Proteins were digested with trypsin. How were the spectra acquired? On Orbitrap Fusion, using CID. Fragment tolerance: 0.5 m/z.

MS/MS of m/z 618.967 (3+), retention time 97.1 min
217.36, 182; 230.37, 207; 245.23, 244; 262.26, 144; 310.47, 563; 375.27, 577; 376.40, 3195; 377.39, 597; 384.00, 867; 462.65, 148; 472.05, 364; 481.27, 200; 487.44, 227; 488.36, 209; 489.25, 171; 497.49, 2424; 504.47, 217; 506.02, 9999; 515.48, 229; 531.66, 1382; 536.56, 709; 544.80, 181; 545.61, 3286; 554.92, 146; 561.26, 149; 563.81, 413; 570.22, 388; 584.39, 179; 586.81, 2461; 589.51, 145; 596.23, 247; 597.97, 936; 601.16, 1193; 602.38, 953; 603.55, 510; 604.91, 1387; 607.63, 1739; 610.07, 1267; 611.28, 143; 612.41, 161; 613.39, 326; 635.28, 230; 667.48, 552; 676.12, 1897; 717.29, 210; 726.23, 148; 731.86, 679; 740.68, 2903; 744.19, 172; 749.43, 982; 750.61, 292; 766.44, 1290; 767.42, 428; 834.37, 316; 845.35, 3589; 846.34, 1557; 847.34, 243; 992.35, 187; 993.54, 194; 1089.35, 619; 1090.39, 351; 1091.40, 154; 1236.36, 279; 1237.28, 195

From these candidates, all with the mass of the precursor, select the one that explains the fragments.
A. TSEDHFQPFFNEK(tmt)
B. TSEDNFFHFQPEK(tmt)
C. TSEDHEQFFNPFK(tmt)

TSEDHFQPFFNEK(tmt), labeled A. Matched b and y ions: 15 for A, 6 for B and 8 for C.

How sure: high, 99%
Identified fragments:
m/z 376.40: y1
m/z 310.47: y3++
m/z 766.44: y4
m/z 384.00: y4++
m/z 506.02: y6++
m/z 570.22: b5
m/z 717.29: b6
m/z 845.35: b7
m/z 472.05: b8++
m/z 1089.35: b9
m/z 545.61: b9++
m/z 1236.36: b10
m/z 676.12: b11++
m/z 740.68: b12++
m/z 487.44: y2-H2O
m/z 749.43: y4-NH3
m/z 610.07: b10-H2O++
m/z 377.39: y1 isotope
m/z 750.61: y4-NH3 isotope
m/z 767.42: y4 isotope
m/z 846.34: b7 isotope
m/z 1090.39: b9 isotope
m/z 1237.28: b10 isotope